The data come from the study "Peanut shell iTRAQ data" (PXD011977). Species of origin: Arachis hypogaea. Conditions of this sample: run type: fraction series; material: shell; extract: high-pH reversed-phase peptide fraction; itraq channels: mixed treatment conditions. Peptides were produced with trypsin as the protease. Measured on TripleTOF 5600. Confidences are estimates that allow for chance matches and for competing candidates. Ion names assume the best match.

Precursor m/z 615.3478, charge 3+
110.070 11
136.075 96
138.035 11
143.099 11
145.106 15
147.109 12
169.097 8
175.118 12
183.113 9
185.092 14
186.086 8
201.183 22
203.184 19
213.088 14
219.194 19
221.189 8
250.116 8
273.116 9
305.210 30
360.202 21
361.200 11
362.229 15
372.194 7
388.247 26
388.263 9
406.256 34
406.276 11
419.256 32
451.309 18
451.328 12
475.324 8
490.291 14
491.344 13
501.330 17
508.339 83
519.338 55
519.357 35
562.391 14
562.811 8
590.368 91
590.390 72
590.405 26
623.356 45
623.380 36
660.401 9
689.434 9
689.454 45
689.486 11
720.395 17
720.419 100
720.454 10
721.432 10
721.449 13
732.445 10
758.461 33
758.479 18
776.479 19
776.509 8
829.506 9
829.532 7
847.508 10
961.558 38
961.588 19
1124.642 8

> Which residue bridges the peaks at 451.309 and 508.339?
Subtraction gives 57.030, which matches the residue mass of glycine (G) (57.021).

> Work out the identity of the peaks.
y1+ +K(+304.21) 451.309
y2+ +G 508.339
y3+ +D 623.356
y4+ +P 720.419
b1+ +(+304.21)-T 406.256
b2+ +L 519.338
b3+ +A 590.390
b4+ +V 689.454
b5+ +S 776.479
b6+ +A 847.508
b7+ +N 961.558
b8+ +Y 1124.642
b2-H2O+ 501.330
b5-H2O+ 758.479
b6-H2O+ 829.506
a2+ 491.344
a3+ 562.391
int PD-CO 185.092
int AN 186.086
int PD 213.088
int SAN 273.116
imm. Y 136.075
intact tag 305.210

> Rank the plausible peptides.
(+304.21)-TLAVSANYPDGK(+304.21)
ID confidence: 99%

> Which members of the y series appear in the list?
y1, y2, y3 and y4.

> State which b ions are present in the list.
b1, b2, b3, b4, b5, b6, b7 and b8.

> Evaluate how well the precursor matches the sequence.
The m/z should be 615.3506 in theory, so the error is -4.6 ppm.

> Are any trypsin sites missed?
No missed cleavages.